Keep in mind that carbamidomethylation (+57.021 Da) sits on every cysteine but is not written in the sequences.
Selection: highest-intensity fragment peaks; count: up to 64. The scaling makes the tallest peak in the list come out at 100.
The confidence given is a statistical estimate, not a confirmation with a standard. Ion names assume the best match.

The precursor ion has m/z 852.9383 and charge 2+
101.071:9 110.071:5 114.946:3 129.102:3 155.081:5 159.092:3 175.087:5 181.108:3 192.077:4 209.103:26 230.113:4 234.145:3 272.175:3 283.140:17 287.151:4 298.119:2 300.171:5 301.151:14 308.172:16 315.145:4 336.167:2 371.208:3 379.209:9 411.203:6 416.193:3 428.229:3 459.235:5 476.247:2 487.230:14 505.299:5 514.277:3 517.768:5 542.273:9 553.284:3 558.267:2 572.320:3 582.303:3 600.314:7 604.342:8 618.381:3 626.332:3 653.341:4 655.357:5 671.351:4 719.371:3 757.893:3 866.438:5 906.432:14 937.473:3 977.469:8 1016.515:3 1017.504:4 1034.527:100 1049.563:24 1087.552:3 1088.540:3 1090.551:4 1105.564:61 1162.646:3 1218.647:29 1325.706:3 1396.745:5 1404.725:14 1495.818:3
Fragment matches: 604.342 y5; 719.371 y6 +D; 866.438 y7 +F; 937.473 y8 +A; 1034.527 y9 +P; 517.768 y9++; 1105.564 y10 +A; 553.284 y10++; 1218.647 y11 +L; 1404.725 y12 +W; 301.151 b3 +ATQ; 487.230 b4 +W; 600.314 b5 +L; 671.351 b6 +A; 129.102 y1-H2O; 1016.515 y9-H2O; 1017.504 y9-NH3; 1087.552 y10-H2O; 1088.540 y10-NH3; 757.893 y13-H2O++; 155.081 b2-H2O; 283.140 b3-H2O; 582.303 b5-H2O; 653.341 b6-H2O; 459.235 a4; 572.320 a5; 230.113 internal-TQ; 272.175 internal-WL-CO; 287.151 internal-QW-CO; 300.171 internal-WL; 315.145 internal-QW; 371.208 internal-WLA; 416.193 internal-TQW; 428.229 internal-QWL; 101.071 imm. Q; 159.092 imm. W
Match: ATQWLAPAFDEATRK - confident, 99%
Mods: none
Chemical formula: C77H117N21O23
Error: -0.6 ppm
Intensity explained: 67%
Bond coverage: 8 of 14
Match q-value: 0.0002
Likely also present: AHVAYIPNGYITGLSK, charge 2, m/z 852.46; its peaks: 209.103 b2; 234.145 y2; 308.172 b3; 379.209 b4; 505.299 y5; 542.273 b5; 618.381 y6; 655.357 b6; 1049.563 y10; 1162.646 y11; 1325.706 y12; 1396.745 y13; 1495.818 y14

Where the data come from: The specimen is from Prevotella intermedia ATCC 25611 = DSM 20706. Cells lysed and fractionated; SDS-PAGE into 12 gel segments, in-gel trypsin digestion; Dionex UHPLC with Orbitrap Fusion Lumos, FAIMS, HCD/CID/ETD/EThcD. Experimental condition: strain: ATCC 25611. Proteins were proteolysed with trypsin. Tandem mass spectra were obtained on Orbitrap Fusion Lumos by means of HCD fragmentation.